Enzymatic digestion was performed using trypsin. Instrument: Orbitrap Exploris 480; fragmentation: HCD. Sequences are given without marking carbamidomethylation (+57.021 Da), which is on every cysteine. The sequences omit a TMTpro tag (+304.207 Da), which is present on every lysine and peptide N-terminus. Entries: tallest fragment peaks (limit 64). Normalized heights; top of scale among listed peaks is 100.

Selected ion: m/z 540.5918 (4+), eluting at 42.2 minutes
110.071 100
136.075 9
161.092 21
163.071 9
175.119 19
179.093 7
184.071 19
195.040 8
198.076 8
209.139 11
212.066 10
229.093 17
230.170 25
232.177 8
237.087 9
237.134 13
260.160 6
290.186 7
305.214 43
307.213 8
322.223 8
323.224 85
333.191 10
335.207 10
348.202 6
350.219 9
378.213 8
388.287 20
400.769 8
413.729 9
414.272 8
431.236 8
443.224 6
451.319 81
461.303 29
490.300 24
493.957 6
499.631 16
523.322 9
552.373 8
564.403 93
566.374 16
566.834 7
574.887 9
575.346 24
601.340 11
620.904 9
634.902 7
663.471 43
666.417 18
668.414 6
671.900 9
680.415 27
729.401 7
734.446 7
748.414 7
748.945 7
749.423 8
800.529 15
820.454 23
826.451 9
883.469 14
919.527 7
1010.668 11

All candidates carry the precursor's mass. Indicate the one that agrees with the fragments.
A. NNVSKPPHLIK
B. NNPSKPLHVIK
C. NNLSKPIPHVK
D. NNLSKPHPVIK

Option: B; peptide: NNPSKPLHVIK.

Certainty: 0.98
Peak annotations: 451.319 = y1, 564.403 = y2, 663.471 = y3, 800.529 = y4, 400.769 = y4^2+, 1010.668 = y6, 575.346 = b5^2+, 680.415 = b7^2+, 748.945 = b8^2+, 499.631 = b8^3+, 566.834 = b5-17^2+, 671.900 = b7-17^2+, 209.139 = internal HV-28, 237.134 = internal HV, 348.202 = internal PLH, 350.219 = internal LHV, 110.071 = imm. H, 305.214 = cleaved tag